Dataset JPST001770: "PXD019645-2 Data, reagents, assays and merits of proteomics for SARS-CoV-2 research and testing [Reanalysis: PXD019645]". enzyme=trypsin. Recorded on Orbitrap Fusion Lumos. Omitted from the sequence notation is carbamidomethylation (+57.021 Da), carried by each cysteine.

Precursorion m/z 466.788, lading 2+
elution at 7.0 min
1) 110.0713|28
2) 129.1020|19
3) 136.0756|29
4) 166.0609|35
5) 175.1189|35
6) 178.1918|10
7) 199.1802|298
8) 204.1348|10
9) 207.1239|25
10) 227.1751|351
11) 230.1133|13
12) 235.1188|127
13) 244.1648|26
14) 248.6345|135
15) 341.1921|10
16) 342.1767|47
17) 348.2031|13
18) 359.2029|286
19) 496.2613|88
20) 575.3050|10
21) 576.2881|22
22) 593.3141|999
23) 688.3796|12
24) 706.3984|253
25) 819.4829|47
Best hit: LLLPHPSR
Confidence: 99%
Other candidates: -
PTMs: none; Chemical formula: C43H73N13O10; Calculated monoisotopic mass: 931.5603 Da; Explained intensity: 95%; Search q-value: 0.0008
Matched peaks:
* 110.07 = immonium H
* 175.12 = y1
* 199.18 = a2
* 207.12 = int. PH-CO
* 227.18 = b2
* 235.12 = int. PH
* 248.63 = y4^2
* 341.19 = y3-H2O
* 342.18 = y3-NH3
* 348.20 = int. LPH
* 359.20 = y3
* 496.26 = y4
* 575.31 = y5-H2O
* 576.29 = y5-NH3
* 593.31 = y5
* 706.40 = y6
* 819.48 = y7